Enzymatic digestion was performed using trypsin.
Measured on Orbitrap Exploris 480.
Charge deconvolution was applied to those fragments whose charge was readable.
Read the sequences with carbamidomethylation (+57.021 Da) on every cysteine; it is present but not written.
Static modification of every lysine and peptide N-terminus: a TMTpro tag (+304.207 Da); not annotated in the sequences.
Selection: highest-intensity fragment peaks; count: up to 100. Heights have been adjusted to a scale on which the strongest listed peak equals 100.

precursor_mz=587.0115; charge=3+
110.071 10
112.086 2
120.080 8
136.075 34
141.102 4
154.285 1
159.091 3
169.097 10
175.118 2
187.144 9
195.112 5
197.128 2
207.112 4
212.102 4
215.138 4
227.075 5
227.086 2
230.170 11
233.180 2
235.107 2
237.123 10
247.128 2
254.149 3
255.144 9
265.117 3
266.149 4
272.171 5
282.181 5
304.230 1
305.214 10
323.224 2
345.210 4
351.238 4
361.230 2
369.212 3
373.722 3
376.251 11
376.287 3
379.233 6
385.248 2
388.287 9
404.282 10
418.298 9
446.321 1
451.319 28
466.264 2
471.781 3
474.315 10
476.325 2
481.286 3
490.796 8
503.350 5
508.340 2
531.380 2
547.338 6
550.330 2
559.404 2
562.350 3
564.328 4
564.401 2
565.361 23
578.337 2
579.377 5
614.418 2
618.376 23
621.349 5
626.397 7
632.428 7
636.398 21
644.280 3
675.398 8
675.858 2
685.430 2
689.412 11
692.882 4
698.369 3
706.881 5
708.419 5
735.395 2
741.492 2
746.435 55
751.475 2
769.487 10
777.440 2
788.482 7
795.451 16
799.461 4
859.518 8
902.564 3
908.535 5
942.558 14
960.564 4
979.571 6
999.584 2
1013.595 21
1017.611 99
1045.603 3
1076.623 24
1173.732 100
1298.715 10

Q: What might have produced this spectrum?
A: {"VVDAGLTYANK": 0.99}

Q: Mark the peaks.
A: immonium Y = 136.075 | cleaved tag = 305.214 | a1 = 376.287 | b1 = 404.282 | y1 = 451.319 | b2 = 503.350 | y2 = 565.361 | b3 = 618.376 | y3 = 636.398 | b4 = 689.412 | b5 = 746.435 | y4 = 799.461 | b6 = 859.518 | b7-H2O = 942.558 | b7 = 960.564 | y6 = 1013.595